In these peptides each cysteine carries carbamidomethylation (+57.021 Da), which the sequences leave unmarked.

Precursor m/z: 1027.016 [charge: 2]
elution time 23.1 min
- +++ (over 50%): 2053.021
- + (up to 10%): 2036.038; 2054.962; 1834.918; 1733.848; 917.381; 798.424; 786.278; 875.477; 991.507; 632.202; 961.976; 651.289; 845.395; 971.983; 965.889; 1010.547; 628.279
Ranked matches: {"IALLEEENSRPHTNETSL": 0.60}
Ion assignments: 798.424 (b7) | 961.976 (y17-NH3++) | 1733.848 (b15) | 1834.918 (b16) | 2053.021 (prec)

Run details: Taxonomy: Mus musculus. Sample details: material: bone marrow myeloma cells; treatment: immunoprecipitation with anti-YBX1 antibody; extract: YBX1 immunoprecipitate, in-gel trypsin digest. Digestion: trypsin. Note that the data were acquired on Q Exactive HF with CID fragmentation.